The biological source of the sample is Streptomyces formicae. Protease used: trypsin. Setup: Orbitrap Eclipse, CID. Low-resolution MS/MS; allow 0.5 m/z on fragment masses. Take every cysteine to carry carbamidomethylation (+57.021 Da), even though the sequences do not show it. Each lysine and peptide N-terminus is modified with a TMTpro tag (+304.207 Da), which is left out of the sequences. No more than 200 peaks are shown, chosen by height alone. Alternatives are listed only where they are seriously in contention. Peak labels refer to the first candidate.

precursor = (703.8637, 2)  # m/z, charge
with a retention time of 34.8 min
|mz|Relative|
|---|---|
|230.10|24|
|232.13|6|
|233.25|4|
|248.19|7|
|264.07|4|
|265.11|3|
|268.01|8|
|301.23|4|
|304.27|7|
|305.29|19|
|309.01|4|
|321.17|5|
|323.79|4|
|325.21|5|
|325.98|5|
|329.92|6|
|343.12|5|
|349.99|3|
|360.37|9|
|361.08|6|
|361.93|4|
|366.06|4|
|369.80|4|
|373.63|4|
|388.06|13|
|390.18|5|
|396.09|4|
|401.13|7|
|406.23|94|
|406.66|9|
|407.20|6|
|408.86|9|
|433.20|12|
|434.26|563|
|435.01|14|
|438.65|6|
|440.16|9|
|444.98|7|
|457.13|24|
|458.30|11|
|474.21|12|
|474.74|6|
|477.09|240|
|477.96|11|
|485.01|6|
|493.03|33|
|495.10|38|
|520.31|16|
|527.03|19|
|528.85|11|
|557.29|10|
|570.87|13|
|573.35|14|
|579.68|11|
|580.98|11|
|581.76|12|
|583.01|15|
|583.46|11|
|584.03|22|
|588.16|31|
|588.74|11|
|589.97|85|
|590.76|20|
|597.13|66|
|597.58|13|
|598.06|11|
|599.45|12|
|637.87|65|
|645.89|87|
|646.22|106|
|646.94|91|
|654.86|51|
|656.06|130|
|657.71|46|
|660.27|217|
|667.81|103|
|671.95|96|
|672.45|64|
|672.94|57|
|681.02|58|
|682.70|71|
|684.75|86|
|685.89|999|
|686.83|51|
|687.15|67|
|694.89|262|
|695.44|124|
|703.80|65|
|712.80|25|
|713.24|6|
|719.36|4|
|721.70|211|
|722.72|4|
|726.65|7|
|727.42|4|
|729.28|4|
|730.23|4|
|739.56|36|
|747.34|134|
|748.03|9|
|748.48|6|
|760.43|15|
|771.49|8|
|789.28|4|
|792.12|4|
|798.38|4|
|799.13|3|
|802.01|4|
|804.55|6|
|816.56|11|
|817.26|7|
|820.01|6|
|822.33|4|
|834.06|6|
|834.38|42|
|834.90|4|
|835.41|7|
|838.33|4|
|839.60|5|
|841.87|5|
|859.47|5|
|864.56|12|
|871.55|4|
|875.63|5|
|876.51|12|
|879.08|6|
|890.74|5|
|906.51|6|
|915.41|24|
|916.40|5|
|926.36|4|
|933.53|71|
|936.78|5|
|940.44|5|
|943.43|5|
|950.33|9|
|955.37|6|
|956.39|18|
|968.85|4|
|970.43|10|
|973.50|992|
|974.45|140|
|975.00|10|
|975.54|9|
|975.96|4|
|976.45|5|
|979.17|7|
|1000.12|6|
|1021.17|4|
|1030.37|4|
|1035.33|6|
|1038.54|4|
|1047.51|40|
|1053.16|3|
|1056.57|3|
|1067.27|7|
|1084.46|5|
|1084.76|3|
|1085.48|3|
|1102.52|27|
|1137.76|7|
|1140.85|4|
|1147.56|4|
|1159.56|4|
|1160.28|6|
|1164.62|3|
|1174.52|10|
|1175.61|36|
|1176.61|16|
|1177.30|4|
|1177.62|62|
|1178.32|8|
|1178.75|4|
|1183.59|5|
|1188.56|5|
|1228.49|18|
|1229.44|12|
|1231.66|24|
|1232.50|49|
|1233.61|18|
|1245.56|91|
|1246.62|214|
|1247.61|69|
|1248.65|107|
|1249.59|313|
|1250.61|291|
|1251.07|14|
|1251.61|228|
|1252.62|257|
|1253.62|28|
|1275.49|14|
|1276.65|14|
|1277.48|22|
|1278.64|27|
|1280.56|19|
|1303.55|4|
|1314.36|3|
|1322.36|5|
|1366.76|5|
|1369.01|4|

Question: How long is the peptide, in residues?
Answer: Number of residues: 10.

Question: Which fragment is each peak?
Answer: {"660.27": "y6", "973.50": "y9 +PSE", "434.26": "b1 +E", "747.34": "b4 +PSE", "834.38": "b5 +S", "933.53": "b6 +V", "1047.51": "b7 +N", "1175.61": "b8 +Q", "1232.50": "b9 +G", "457.13": "y4-17", "915.41": "b6-18", "406.23": "a1", "694.89": "parent-18^2", "916.40": "b6-18 M+1", "974.45": "y9 M+1", "1176.61": "b8 M+1", "1233.61": "b9 M+1"}

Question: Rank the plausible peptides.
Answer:
1. EPSESVNQGR - 99%

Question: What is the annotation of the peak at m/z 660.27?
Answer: The ion at m/z 660.27 is y6, corresponding to the last 6 residues (SVNQGR), charge 1+.